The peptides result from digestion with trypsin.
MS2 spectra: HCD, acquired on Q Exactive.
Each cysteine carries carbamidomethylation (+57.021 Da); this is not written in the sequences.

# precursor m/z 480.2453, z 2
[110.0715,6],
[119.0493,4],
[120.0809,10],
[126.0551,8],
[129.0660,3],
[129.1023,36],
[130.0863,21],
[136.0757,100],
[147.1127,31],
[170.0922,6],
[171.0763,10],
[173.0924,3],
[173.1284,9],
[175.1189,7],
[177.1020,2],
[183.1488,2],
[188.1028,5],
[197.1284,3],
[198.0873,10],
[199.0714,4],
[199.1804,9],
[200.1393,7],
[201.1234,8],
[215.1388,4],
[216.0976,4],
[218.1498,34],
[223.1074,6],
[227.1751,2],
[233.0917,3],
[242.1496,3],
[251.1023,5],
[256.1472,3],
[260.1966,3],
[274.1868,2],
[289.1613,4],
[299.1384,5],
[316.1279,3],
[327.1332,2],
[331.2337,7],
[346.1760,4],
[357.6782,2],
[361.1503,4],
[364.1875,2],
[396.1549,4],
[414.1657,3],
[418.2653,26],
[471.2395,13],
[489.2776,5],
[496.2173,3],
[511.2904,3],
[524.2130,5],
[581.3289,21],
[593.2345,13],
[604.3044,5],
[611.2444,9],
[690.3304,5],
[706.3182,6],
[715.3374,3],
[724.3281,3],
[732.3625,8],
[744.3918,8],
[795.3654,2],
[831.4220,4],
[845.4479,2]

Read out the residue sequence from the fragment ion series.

At charge 2+, a precursor m/z of 480.2453 gives a neutral mass of 958.476 Da.

y ladder (C-terminus first), start = water + proton (19.018):
y1 147.1127: +128.0949 = K
y2 218.1498: +71.0371 = A
y3 331.2337: +113.0839 = L/I
y4 418.2653: +87.0316 = S
y5 581.3289: +163.0636 = Y
y6 744.3918: +163.0629 = Y
y7 831.4220: +87.0302 = S
Final y -> MH+: 128.06 = Q

The peptide assignment is QSYYSIAK, for which the calculated mass is 958.476 Da. The ladders do not distinguish L from I.

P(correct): 99%
Marked peaks:
mz,ion
129.1023,y1-H2O
130.0863,y1-NH3
136.0757,Imm-Y
147.1127,y1
188.1028,a2
198.0873,b2-H2O
199.0714,b2-NH3
200.1393,y2-H2O
201.1234,y2-NH3
216.0976,b2
218.1498,y2
223.1074,int(SY-CO)
233.0917,int(SY-H2O)
251.1023,int(SY)
299.1384,int(YY-CO)
327.1332,int(YY)
331.2337,y3
361.1503,b3-H2O
364.1875,y6-NH3++
396.1549,int(SYY-H2O)
414.1657,int(SYY)
418.2653,y4
471.2395,p-H2O++
524.2130,b4-H2O
581.3289,y5
611.2444,b5-H2O
724.3281,b6-H2O
744.3918,y6
795.3654,b7-H2O
831.4220,y7